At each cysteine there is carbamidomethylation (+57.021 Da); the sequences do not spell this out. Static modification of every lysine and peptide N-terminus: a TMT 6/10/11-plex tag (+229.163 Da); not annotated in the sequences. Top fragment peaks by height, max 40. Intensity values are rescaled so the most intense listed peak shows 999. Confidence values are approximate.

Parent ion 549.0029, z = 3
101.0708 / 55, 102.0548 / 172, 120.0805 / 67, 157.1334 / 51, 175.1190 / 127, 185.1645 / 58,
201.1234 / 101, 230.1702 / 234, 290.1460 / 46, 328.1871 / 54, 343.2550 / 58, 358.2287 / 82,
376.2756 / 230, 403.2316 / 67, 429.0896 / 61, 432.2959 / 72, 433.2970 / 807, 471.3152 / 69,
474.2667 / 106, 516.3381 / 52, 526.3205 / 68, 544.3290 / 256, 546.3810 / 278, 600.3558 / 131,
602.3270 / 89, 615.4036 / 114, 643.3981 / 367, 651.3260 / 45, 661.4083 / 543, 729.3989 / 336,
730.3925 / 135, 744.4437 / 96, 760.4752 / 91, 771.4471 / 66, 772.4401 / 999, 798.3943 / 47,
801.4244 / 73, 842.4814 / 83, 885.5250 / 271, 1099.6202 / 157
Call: LGGSVELVDIGK
Probability: 99%
Close rivals: -
Precursor mass error: +0.3 ppm
Share of listed intensity explained: 71%
Protein: Cytosolic non-specific dipeptidase (Cndp2, Q6Q0N1)
Neutral mass: 1643.987 Da
Interpreted peaks: y1 (376.28), y2 (433.30), y3 (546.38), y4 (661.41), y5 (760.48), b1 (343.26), b4 (544.33), b5 (643.40), b6 (772.44), b7 (885.53), b9 (1099.62), b4-H2O (526.32), a4 (516.34), a5 (615.40), a6 (744.44), internal-LVD (328.19), immonium E (102.05), tag ion (230.17)

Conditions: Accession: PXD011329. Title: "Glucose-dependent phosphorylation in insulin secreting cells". Sample source (organism): Rattus norvegicus. Conditions of this sample: strain: INS-1E; material: cell lysate; medium: Krebs-Ringer bicarbonate HEPES buffer; multiplexed conditions: high glucose 16.7 mM and low glucose 2.5 mM at 5, 30 and 60 min. Enzyme: trypsin. The instrument used was LTQ Orbitrap Elite.